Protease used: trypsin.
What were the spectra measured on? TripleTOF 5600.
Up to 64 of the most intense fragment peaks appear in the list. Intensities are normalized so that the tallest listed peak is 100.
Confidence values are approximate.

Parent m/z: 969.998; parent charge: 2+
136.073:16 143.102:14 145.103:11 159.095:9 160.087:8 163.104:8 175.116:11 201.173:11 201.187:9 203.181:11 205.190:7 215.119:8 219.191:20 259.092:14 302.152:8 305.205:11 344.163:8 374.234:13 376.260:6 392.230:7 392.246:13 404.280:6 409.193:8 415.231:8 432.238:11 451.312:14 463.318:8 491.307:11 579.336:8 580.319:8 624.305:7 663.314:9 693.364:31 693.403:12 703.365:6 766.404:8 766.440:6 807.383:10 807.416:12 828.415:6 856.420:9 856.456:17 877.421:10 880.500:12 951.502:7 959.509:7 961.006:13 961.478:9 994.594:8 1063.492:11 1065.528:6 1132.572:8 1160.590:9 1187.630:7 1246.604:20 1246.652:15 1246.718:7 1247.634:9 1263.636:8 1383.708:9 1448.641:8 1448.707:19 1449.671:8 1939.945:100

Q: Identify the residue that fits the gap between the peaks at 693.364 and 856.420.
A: The gap is 163.056, which matches tyrosine (Y), residue mass 163.063.

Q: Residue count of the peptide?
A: The peptide is 14 residues long.

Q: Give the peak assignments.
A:
| m/z | ion |
|---|---|
| 175.116 | y1 |
| 579.336 | y5 |
| 807.416 | y7 |
| 1448.707 | y12 |
| 392.246 | b1 |
| 491.307 | b2 |
| 693.364 | b4 |
| 856.420 | b5 |
| 1132.572 | b7 |
| 1246.604 | b8 |
| 302.152 | y3-17 |
| 415.231 | y4-17 |
| 1065.528 | y9-18 |
| 951.502 | b6-18 |
| 463.318 | a2 |
| 961.006 | p-18^2+ |
| 961.478 | p-17^2+ |
| 136.073 | Imm-Y |

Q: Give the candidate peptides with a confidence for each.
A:
1) [iTRAQ8plex]-SVSDYLYNNFLSGR: confident

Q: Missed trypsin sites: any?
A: There are none.

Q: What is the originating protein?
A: chitinase (Ahy_A09g041694, A0A445BDJ4), residues 181 to 194.